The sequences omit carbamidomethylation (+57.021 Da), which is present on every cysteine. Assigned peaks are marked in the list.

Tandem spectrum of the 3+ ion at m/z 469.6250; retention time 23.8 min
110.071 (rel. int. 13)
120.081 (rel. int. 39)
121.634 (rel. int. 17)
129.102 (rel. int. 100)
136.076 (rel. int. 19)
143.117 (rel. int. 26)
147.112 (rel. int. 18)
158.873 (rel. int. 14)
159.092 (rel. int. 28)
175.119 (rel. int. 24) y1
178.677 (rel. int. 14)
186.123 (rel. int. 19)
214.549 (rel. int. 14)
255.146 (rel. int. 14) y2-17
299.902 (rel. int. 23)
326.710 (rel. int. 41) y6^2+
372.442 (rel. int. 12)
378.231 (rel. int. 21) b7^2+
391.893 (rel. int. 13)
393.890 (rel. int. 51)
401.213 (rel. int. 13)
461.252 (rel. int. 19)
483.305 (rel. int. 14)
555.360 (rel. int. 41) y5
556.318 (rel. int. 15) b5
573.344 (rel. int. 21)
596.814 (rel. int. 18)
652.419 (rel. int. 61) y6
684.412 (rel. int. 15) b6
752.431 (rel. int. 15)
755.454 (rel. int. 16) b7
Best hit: SRAQLKAPGILPR (confidence 90%)
Chemical formula: C62H111N21O16 | Precursor mass error: +1.0 ppm | Share of listed intensity explained: 32% | Backbone bonds with an ion: 5 of 12 | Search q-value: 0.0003 | Source protein: ATP synthase subunit alpha (ASPBRDRAFT_43049, A0A1L9UJ47) | Taxon: Aspergillus brasiliensis | Measured neutral mass: 1405.853 Da | Stretches of unproven order: S1-L5, G9-P12

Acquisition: The sample was taken from Aspergillus brasiliensis CBS 101740. Sample conditions: strain: CBS 101740; material: conidia; treatment: untreated control; dose: 0 J/cm2. Digestion of the proteins employed trypsin. Acquired on Q Exactive HF.